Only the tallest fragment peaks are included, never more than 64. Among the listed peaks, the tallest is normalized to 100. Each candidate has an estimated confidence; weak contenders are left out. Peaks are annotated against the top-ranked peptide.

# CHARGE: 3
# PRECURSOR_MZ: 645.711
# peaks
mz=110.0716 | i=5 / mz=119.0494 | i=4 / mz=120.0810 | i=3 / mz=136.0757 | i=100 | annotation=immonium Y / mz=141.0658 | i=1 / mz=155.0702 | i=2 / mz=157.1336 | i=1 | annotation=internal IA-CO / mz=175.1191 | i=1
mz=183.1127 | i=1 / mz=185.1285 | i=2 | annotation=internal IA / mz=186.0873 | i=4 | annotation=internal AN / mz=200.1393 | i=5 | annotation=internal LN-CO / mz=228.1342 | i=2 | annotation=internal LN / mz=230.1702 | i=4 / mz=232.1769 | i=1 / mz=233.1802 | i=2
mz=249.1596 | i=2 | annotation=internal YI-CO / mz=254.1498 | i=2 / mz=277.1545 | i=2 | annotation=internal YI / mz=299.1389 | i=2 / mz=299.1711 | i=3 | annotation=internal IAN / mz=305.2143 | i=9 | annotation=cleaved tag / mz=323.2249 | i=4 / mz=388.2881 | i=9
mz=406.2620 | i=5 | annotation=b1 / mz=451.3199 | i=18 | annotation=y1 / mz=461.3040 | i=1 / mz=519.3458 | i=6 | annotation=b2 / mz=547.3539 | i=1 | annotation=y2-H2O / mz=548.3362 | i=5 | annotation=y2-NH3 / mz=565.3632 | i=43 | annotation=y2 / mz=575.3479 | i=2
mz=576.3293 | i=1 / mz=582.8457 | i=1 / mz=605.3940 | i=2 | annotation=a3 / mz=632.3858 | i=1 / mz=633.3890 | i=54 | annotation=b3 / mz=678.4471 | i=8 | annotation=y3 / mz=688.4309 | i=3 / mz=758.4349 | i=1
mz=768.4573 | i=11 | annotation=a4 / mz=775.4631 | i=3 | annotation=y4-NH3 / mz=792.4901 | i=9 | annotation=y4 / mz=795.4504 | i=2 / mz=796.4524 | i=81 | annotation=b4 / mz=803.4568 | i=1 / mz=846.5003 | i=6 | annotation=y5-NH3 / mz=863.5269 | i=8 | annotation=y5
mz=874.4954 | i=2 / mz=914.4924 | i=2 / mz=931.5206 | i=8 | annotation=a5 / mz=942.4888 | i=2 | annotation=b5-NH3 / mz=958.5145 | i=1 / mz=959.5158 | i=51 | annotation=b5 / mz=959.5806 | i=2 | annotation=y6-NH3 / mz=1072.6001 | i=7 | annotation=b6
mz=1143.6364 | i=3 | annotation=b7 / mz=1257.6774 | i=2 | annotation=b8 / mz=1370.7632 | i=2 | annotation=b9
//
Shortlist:
#1 (+304.21)-TLNYYIANINK(+304.21), 99%
Modifications: a TMTpro tag on the N-terminus and a TMTpro tag on K11
Molecular formula: C77[13C]14H145N17[15N]4O24
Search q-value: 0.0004
Taxon: Python bivittatus
Measured neutral mass: 1934.111 Da
Order not shown by the fragments: none

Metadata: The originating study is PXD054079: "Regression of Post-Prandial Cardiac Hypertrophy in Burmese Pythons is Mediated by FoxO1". The material is from Python bivittatus. Recorded for this sample: material: heart ventricle tissue; mixed: pooled feeding timepoints (TMT multiplex). Proteins were digested with trypsin. Instrument: Q Exactive HF-X. Where isotope peaks gave a fragment's charge, it was converted to its singly charged m/z.